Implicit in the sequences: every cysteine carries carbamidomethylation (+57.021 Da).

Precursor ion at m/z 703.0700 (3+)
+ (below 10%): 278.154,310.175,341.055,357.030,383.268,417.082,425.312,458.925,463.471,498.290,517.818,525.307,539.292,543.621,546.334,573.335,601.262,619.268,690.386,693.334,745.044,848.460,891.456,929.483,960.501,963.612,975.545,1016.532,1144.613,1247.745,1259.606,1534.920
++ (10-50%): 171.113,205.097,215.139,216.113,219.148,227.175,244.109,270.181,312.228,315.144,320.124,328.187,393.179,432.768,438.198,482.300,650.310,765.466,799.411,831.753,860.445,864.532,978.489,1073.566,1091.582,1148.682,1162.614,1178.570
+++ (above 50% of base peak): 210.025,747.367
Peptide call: LGRPDILVVAGGVIPPQDYK [0.99]
Modified residues: none
Chemical formula: C97H159N25O27
Calculated mass: 2106.1837 Da
Matched intensity: 47%
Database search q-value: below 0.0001
Protein match: Probable methylmalonyl-CoA mutase, mitochondrial (mmcm-1, Q23381)
Species: Caenorhabditis elegans
Neutral mass: 2106.188 Da
Ions assigned: 310.175 [y2]; 650.310 [y5]; 747.367 [y6]; 860.445 [y7]; 1016.532 [y9]; 1073.566 [y10]; 1144.613 [y11]; 171.113 [b2]; 539.292 [b5]; 765.466 [b7]; 864.532 [b8]; 432.768 [b8^2+]; 963.612 [b9]; 482.300 [b9^2+]; 517.818 [b10^2+]; 546.334 [b11^2+]; 1148.682 [b12]; 1247.745 [b13]; 270.181 [int(VVA)]; 312.228 [int(LVV)]; 425.312 [int(ILVV)]; 438.198 [int(PPQD)]; 601.262 [int(PPQDY)]

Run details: Sample: Caenorhabditis elegans. The sample: material: whole worms; extract: tryptic digest of worm lysate. The peptides come from proteins digested with trypsin. Data were collected on Q Exactive.